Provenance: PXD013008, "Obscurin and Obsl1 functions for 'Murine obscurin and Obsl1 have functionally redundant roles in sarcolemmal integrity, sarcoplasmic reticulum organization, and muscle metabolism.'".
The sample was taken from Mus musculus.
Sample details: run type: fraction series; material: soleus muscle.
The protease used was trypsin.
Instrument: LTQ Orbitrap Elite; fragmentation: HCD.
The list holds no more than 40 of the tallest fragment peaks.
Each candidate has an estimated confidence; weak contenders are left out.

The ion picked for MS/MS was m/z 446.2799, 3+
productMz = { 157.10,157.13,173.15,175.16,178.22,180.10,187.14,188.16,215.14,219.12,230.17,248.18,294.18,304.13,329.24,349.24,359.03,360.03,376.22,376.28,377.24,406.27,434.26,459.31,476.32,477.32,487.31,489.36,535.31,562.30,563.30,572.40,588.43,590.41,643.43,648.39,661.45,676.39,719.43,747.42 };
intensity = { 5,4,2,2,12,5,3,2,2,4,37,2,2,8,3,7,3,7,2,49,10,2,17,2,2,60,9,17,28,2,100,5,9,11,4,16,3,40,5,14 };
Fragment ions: 187.14 internal LT-CO, 215.14 internal LT, 230.17 intact tag, 349.24 a1, 376.28 y1, 377.24 b1, 406.27 a2, 434.26 b2, 459.31 y2-H2O, 477.32 y2, 535.31 a3, 563.30 b3, 572.40 y3-H2O, 590.41 y3, 643.43 y4-H2O, 648.39 a4, 661.45 y4, 676.39 b4, 719.43 a5, 747.42 b5
Sequences that fit:
1. (tmt)-FGELALTK(tmt)	99%
Chemical formula: C57[13C]8H107N11[15N]2O16
Monoisotopic mass: 1335.8168 Da
Intensity explained: 80%
Taxon: Mus musculus
Order not fixed by the main ion series: none